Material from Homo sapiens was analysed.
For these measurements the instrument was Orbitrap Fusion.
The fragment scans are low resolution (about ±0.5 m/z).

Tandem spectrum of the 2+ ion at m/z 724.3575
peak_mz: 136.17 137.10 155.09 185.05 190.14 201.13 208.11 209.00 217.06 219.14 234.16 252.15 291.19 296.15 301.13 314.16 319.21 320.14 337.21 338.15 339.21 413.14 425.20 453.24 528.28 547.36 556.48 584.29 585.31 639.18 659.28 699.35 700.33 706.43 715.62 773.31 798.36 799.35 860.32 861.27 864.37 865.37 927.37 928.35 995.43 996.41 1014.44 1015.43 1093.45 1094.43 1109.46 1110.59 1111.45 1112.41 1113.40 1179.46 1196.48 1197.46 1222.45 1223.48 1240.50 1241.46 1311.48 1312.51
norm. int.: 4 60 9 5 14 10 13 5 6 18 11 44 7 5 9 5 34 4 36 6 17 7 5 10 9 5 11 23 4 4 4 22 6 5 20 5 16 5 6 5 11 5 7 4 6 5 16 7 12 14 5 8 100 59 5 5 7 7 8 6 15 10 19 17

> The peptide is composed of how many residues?
Its length is 13 residues.

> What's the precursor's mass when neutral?
Neutral mass: 1446.700 Da; formula: (m/z − 1.00728) × 2.

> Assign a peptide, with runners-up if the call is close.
{"K[+8.0142]AEPSEVDMNSPK[+8.0142]": "99%"}

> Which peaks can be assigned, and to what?
- y1-H2O+, 137.10
- y1+, 155.09
- b2-H2O+, 190.14
- b2+, 208.11
- y2-H2O+, 234.16
- y2+, 252.15
- b3-H2O+, 319.21
- b3+, 337.21
- y3+, 339.21
- y4+, 453.24
- y10++, 556.48
- y5+, 584.29
- y5+ M+1, 585.31
- y6+, 699.35
- y6+ M+1, 700.33
- p-H2O++, 715.62
- y7+, 798.36
- y7+ M+1, 799.35
- b8+, 864.37
- b8+ M+1, 865.37
- y8+, 927.37
- y8+ M+1, 928.35
- b9+, 995.43
- y9+, 1014.44
- y9+ M+1, 1015.43
- y10-H2O+, 1093.45
- y10-NH3+, 1094.43
- b10+, 1109.46
- y10+, 1111.45
- y10+ M+1, 1112.41
- b11-NH3+, 1179.46
- b11+, 1196.48
- y11-H2O+, 1222.45
- y11+, 1240.50
- y11+ M+1, 1241.46
- y12+, 1311.48
- y12+ M+1, 1312.51

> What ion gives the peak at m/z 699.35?
The signal at m/z 699.35 corresponds to y6+, namely the last 6 residues (DMNSPK), charge 1+.

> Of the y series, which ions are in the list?
y1, y2, y3, y4, y5, y6, y7, y8, y9, y10, y11 and y12.

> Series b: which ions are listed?
b2, b3, b8, b9, b10 and b11.

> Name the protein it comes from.
Nucleolar RNA helicase 2 (DDX21, Q9NR30), residues 61 to 73.